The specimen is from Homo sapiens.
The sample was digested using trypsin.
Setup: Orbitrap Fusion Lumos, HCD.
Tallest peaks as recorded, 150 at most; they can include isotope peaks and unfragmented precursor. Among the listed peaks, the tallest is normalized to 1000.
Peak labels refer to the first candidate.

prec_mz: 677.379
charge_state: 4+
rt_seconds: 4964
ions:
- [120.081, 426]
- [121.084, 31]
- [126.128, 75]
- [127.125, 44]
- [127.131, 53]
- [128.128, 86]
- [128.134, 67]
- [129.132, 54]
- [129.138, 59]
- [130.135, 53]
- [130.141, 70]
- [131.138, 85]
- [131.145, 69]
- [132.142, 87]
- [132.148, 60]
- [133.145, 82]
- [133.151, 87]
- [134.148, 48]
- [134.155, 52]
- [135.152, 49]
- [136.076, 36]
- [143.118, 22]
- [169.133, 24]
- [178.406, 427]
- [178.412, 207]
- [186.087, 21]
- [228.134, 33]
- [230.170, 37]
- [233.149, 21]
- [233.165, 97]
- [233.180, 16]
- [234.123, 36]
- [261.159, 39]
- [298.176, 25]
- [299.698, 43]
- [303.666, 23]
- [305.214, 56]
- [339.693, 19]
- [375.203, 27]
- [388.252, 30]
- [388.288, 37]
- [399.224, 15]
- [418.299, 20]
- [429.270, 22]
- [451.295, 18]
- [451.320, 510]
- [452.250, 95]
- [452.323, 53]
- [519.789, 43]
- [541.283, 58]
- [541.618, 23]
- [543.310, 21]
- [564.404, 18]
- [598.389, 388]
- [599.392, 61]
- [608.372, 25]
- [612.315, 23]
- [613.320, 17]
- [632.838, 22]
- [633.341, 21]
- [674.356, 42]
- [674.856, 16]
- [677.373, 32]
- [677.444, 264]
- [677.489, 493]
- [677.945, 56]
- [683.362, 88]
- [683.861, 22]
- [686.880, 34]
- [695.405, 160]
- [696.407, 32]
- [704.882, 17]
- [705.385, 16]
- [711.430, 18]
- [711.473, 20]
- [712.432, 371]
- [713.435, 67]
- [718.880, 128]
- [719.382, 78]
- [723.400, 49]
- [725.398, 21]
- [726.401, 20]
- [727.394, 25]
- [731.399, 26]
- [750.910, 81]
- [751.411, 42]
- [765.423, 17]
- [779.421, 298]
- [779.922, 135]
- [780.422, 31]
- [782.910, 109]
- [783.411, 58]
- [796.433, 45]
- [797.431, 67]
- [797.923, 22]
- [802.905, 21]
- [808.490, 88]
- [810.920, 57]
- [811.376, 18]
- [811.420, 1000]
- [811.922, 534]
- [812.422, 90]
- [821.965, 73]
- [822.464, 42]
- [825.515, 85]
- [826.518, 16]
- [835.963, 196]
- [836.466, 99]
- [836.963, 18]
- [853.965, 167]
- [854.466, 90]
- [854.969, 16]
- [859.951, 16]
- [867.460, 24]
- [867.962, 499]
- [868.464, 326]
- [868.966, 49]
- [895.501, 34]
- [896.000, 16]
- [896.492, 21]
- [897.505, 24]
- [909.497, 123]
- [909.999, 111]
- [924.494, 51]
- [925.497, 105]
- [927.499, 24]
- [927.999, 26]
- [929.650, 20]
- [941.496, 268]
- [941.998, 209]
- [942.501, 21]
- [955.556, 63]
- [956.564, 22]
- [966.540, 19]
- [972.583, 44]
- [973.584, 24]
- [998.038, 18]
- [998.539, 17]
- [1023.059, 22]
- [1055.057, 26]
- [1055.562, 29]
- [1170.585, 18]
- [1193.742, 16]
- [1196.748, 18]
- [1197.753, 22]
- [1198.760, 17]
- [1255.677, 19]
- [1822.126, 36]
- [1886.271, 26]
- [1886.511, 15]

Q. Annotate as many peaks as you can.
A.
451.320 y1+ +K[+304.2071]
598.389 y2+ +F
299.698 y2++
712.432 y3+ +N
825.515 y4+ +L
972.583 y5+ +F
452.250 b1+ +[+304.2071]-M[+15.9949]
519.789 b6++
632.838 b8++ +PE
683.362 b9++ +T
718.880 b10++ +A
782.910 b11++ +Q
811.420 b12++ +G
867.962 b13++ +I
941.496 b14++ +F
998.038 b15++ +L
1055.057 b16++ +N
695.405 y3-NH3+
808.490 y4-NH3+
955.556 y5-NH3+
705.385 b4-CH4SO+
674.356 b9-H2O++
802.905 b12-NH3++
186.087 int. QG
228.134 int. LN
233.165 int. IF-CO
261.159 int. IF
375.203 int. FLN
120.081 immonium F
136.076 immonium Y
305.214 whole tag
126.128 reporter ion
127.125 reporter ion
127.131 reporter ion
128.128 reporter ion
128.134 reporter ion
129.132 reporter ion
129.138 reporter ion
130.135 reporter ion
130.141 reporter ion
131.138 reporter ion
131.145 reporter ion
132.142 reporter ion
132.148 reporter ion
133.145 reporter ion
133.151 reporter ion
134.148 reporter ion
134.155 reporter ion
135.152 reporter ion
121.084 immonium F 13C
452.323 y1+ 13C
599.392 y2+ 13C
633.341 b8++ 13C
674.856 b9-H2O++ 13C
683.861 b9++ 13C
696.407 y3-NH3+ 13C
713.435 y3+ 13C
719.382 b10++ 13C
783.411 b11++ 13C
811.922 b12++ 13C
812.422 b12++ 13C2
826.518 y4+ 13C
868.464 b13++ 13C
868.966 b13++ 13C2
941.998 b14++ 13C
942.501 b14++ 13C2
956.564 y5-NH3+ 13C
973.584 y5+ 13C
998.539 b15++ 13C
1055.562 b16++ 13C

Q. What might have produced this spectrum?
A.
1) [+304.2071]-M[+15.9949]PGYLRPETAQGIFLNFK[+304.2071] 0.99

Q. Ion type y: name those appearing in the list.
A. y1, y2, y3, y4 and y5.

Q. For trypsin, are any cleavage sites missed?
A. Zero missed sites.

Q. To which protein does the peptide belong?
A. Glycine--tRNA ligase (GARS1, P41250), residues 292 to 309.